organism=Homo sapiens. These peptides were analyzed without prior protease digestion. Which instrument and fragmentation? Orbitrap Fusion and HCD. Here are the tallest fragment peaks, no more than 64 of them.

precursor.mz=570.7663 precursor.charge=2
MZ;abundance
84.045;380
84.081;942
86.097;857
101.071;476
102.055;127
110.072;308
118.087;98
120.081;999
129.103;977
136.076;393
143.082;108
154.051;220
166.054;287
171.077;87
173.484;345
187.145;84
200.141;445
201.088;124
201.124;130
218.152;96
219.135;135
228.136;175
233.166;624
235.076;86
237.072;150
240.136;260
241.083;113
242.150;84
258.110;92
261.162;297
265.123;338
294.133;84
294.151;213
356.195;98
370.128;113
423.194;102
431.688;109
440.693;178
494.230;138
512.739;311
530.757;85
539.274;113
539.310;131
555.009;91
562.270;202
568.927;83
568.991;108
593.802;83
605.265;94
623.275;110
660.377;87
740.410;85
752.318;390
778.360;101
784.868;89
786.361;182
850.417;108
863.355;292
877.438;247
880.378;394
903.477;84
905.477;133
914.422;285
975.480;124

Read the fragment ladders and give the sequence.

The uncharged mass of the precursor at m/z 570.7663 (2+) is 1139.518 Da.

y ions in order from the C-terminus, measured from water plus a proton (19.018):
y1 166.054: +147.036 = M(+15.99)
y2 294.151: +128.097 = K
y3 423.194: +129.043 = E
y4 494.230: +71.036 = A
y5 623.275: +129.045 = E
y6 752.318: +129.043 = E
y7 880.378: +128.060 = Q
MH+ exceeds the last y ion by 260.15, corresponding to possibly F + L/I (order not shown)

Beginning at a proton (1.007), read the b ions from the N-terminus:
b2 261.162: +260.155 = possibly F + L/I (order not shown)
b ion 975.480: +714.318 = a stretch of undetermined residues
Remainder from the last b ion to MH+ minus water: 147.03 = M(+15.99)

Together the steps give <260.155>QEEAEKM[Oxidation], with each open stretch written as its mass.

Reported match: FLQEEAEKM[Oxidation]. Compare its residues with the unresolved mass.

FL accounts for the 260.155 gap (calc. 260.152).
Its calculated mass is 1139.517 Da, and the precursor gives 1139.518.

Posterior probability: 99%
Labelled peaks:
m/z 84.045: imm E-H2O
m/z 84.081: imm K-NH3
m/z 86.097: imm L/I
m/z 101.071: imm Q
m/z 102.055: imm E
m/z 120.081: imm F
m/z 166.054: y1
m/z 233.166: a2
m/z 261.162: b2
m/z 294.151: y2
m/z 423.194: y3
m/z 431.688: y7-H2O++
m/z 440.693: y7++
m/z 494.230: y4
m/z 605.265: y5-H2O
m/z 623.275: y5
m/z 752.318: y6
m/z 863.355: y7-NH3
m/z 880.378: y7
m/z 975.480: b8